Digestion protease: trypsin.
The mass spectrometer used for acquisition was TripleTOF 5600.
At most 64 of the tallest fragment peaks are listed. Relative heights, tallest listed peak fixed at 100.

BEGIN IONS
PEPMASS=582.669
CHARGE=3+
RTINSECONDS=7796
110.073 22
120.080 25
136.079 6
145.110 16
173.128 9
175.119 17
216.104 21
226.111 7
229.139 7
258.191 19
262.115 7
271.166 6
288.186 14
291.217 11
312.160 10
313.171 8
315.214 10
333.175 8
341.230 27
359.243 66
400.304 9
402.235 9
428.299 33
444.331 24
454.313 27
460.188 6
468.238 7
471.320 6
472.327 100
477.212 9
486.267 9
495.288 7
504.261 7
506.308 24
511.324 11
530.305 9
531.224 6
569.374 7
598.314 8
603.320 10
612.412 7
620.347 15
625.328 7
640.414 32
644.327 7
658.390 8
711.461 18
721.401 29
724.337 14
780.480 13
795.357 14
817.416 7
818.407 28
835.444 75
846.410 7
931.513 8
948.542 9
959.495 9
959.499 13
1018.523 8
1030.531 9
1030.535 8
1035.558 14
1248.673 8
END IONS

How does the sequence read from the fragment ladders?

Precursor record: m/z 582.669 | charge 3+ | neutral mass 1744.985 Da.

y-ion ladder, read starting at the C-terminus, from H2O plus a proton (19.018):
y1 175.119: +156.101 = R
y? 506.308: +331.189 = a gap of unknown composition
y? 620.347: +114.039 = N
y? 721.401: +101.054 = T
y? 835.444: +114.043 = N
y? 948.542: +113.098 = L/I
y? 1035.558: +87.016 = S
From the last y ion up to MH+: 710.43 = a gap of unknown composition

The b ions, taken from the N-terminus, build up from a proton (1.007):
b1 258.191: +257.184 = L/I with the terminal +144.10
b2 359.243: +101.052 = T
b3 472.327: +113.084 = L/I
b4 569.374: +97.047 = P
b5 640.414: +71.040 = A
b6 711.461: +71.047 = A

So far the sequence reads [iTRAQ4plex]-LTLPAASLNTN(331.189 Da)R, with masses in place of the unread parts. Leu and Ile weigh the same, so both are written L.

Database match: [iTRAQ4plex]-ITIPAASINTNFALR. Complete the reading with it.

- FAL: calculated 331.190, observed 331.189
Its calculated mass is 1744.996 Da, and the precursor gives 1744.985.

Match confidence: 98%
Annotation: 120.080 [immonium F], 145.110 [intact tag], 175.119 [y1+], 258.191 [b1+], 341.230 [b2-H2O+], 359.243 [b2+], 444.331 [a3+], 454.313 [b3-H2O+], 472.327 [b3+], 477.212 [internal NTNF], 506.308 [y4+], 569.374 [b4+], 603.320 [y5-NH3+], 620.347 [y5+], 640.414 [b5+], 711.461 [b6+], 721.401 [y6+], 780.480 [b7-H2O+], 818.407 [y7-NH3+], 835.444 [y7+], 931.513 [y8-NH3+], 948.542 [y8+], 1018.523 [y9-NH3+], 1035.558 [y9+]